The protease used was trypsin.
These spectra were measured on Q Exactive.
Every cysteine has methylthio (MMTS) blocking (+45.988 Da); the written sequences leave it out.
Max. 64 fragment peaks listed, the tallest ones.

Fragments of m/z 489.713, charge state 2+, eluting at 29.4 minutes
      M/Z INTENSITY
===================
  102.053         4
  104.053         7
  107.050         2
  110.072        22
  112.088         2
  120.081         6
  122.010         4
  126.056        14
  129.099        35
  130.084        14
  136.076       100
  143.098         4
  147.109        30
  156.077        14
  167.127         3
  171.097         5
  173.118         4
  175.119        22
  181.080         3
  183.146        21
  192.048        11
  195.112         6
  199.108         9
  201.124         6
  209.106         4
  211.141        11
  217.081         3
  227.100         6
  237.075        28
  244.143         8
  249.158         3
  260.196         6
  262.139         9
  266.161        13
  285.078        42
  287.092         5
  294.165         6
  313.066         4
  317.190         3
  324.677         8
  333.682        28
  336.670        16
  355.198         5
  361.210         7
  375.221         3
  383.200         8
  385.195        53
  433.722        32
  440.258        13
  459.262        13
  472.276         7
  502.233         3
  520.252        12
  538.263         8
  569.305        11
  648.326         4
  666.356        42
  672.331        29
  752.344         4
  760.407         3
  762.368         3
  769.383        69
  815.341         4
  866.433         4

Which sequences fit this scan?
YCPEGVHK, probability 95%

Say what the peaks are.
Imm-H: 110.07
y1-NH3: 130.08
Imm-Y: 136.08
y2-H2O: 266.16
b2: 313.07
y6-H2O²⁺: 324.68
y6²⁺: 333.68
y4: 440.26
int(PEGVH): 520.25
y5: 569.31
y6: 666.36
y7: 815.34

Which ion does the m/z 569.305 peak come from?
The peak at m/z 569.305 is y5: the last 5 residues (EGVHK), charge 1+.

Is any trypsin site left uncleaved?
No missed cleavages.

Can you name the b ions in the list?
b2.

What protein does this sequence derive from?
Serine/threonine-protein kinase VRK1 (VRK1, A0A8V0YTL9), residues 241 to 248 (not unique: other genes encoding it, 1).